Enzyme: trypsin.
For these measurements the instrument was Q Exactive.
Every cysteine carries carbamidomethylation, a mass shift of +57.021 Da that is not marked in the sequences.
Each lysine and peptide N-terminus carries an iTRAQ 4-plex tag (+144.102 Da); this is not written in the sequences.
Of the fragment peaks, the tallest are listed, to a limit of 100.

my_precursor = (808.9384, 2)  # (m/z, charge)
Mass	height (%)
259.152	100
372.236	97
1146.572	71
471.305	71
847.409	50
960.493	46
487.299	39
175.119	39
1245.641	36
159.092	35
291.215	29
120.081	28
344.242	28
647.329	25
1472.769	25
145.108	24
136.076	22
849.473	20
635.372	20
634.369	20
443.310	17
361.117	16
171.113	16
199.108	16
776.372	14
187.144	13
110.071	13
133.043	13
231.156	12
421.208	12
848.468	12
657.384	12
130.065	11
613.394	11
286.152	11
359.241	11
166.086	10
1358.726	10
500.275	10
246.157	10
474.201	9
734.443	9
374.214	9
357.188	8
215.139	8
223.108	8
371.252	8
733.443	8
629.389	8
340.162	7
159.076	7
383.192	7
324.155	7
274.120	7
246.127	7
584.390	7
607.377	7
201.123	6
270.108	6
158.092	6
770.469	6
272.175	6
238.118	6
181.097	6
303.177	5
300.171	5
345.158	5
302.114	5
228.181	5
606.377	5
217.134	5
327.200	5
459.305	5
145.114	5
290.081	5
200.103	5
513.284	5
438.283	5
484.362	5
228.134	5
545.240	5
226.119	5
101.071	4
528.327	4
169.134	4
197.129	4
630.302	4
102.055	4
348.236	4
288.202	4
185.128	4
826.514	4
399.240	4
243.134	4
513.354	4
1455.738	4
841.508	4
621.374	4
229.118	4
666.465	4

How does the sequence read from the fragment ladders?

With m/z 808.9384 and charge 2+, the precursor has a neutral mass of 1615.862 Da.

y ions read from the C-terminal end; the starting point is water plus a proton (19.018):
y1 175.119: +156.101 = R
y2 303.177: +128.058 = Q
y3 374.214: +71.037 = A
y4 487.299: +113.085 = L/I
y5 647.329: +160.030 = C(+57.02)
y6 776.372: +129.043 = E
y7 847.409: +71.037 = A
y8 960.493: +113.084 = L/I
y9 1146.572: +186.079 = W
y10 1245.641: +99.069 = V
y11 1358.726: +113.085 = L/I
Beyond the last y ion, up to the whole peptide (MH+): 258.14 = N with the terminal +144.10

b series | from N-terminus | start H+ (1.007):
b1 259.152: +258.145 = N with the terminal +144.10
b2 372.236: +113.084 = L/I
b3 471.305: +99.069 = V
b4 657.384: +186.079 = W
b5 770.469: +113.085 = L/I
b6 841.508: +71.039 = A

The matched peptide reads NIVWIAECIAQR and has a calculated mass of 1615.863 Da. These steps cannot tell L from I.

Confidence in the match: confident
Peak annotations:
* 101.071 = Q immonium
* 102.055 = E immonium
* 133.043 = C(cam) immonium
* 145.108 = whole tag
* 158.092 = y1-NH3
* 159.092 = W immonium
* 175.119 = y1
* 185.128 = int. IA
* 200.103 = int. AQ
* 231.156 = a1
* 246.127 = int. CI-CO
* 259.152 = b1
* 272.175 = int. WI-CO
* 274.120 = int. CI
* 286.152 = y2-NH3
* 290.081 = int. EC
* 300.171 = int. WI
* 303.177 = y2
* 344.242 = a2
* 345.158 = int. CIA
* 357.188 = y3-NH3
* 361.117 = int. AEC
* 372.236 = b2
* 374.214 = y3
* 399.240 = int. IVW
* 443.310 = a3
* 471.305 = b3
* 474.201 = int. IAEC
* 487.299 = y4
* 629.389 = a4
* 630.302 = y5-NH3
* 647.329 = y5
* 657.384 = b4
* 770.469 = b5
* 776.372 = y6
* 841.508 = b6
* 847.409 = y7
* 960.493 = y8
* 1146.572 = y9
* 1245.641 = y10
* 1358.726 = y11